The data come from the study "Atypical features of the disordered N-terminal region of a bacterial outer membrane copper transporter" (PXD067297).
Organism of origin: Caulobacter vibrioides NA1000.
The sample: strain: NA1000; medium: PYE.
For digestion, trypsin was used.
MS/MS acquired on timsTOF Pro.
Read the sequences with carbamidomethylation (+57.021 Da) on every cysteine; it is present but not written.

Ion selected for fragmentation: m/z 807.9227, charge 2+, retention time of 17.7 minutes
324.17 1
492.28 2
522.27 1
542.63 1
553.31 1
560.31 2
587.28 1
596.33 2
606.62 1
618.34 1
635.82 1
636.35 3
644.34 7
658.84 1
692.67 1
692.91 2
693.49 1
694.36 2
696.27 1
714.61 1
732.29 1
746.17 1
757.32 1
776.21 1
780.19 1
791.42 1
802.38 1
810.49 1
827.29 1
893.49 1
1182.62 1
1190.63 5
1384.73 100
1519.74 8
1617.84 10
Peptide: MVPPPEAEKPQHVR
Assignment confidence: 90%
Mods: none
Elemental formula: C71H115N21O20S
Mass error: -2.4 ppm
Share of listed intensity explained: 69%
Bond coverage: 6 of 13
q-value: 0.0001
Measured neutral mass: 1613.831 Da
Order not shown by the fragments: M1-V2, E6-A7, E8-K9, P10-R14
Matched peaks: 522.27 b5 | 635.82 y11-NH3++ | 636.35 y5 | 644.34 y11++ | 893.49 y7 | 1190.63 y10 | 1384.73 y12